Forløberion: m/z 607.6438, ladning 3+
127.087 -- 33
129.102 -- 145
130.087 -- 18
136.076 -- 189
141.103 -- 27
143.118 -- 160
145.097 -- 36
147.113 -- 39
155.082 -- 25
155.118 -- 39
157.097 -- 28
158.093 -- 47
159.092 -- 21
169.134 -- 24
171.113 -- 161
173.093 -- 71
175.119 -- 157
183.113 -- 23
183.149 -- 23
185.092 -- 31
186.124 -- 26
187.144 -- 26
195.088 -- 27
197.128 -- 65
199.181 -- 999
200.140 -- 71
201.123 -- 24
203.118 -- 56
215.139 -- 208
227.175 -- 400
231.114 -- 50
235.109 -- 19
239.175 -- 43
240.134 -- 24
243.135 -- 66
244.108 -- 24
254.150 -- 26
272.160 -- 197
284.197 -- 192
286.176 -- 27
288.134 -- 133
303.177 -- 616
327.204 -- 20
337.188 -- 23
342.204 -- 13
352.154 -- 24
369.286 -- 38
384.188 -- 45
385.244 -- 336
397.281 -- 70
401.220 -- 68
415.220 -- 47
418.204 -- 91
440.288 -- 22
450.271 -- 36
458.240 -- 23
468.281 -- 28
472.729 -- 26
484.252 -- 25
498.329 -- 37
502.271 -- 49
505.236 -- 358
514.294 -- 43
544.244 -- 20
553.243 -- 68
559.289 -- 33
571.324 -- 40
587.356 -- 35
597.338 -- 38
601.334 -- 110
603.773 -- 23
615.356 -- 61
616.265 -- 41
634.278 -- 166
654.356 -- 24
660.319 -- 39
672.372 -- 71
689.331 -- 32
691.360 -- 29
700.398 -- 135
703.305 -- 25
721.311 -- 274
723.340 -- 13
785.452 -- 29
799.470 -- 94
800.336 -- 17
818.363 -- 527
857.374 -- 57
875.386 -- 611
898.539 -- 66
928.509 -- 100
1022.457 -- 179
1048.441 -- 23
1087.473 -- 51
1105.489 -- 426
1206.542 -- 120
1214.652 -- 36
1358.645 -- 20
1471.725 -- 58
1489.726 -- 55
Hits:
#1 [Carbamidomethyl]-IILGLMTFGPSESDGAR	85%
Chemical formula: C79H129N21O26S
Explained intensity: 60%
Bonds covered: 12 of 16
Observed mass: 1819.910 Da
Fragment annotation: [(127.087, "internal GP-CO"), (143.118, "a(1)"), (155.082, "internal GP"), (157.097, "internal PS-CO"), (158.093, "y(1)-NH3"), (171.113, "b(1)"), (175.119, "y(1)"), (185.092, "internal PS"), (199.181, "internal IL-CO"), (227.175, "internal IL"), (284.197, "b(2)"), (303.177, "y(3)"), (352.154, "y(7)-H2O++"), (369.286, "a(3)"), (397.281, "b(3)"), (418.204, "y(4)"), (505.236, "y(5)"), (553.243, "y(11)-H2O++"), (616.265, "y(6)-H2O"), (634.278, "y(6)"), (703.305, "y(7)-H2O"), (721.311, "y(7)"), (799.470, "b(7)"), (818.363, "y(8)"), (857.374, "y(9)-H2O"), (875.386, "y(9)"), (1022.457, "y(10)"), (1105.489, "y(11)-H2O")]

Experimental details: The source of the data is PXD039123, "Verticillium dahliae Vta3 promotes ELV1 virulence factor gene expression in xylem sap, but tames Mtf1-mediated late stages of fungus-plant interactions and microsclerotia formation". Sample organism: Verticillium dahliae JR2. Experimental condition: strain: JR2; material: mycelium; medium: potato dextrose medium; time: 5 days growth; extract: GFP-Trap pull-down eluate. Protease used: trypsin. The instrument was Q Exactive HF. The peak lists were processed by MaxQuant, which moves fragments of known charge to their 1+ m/z.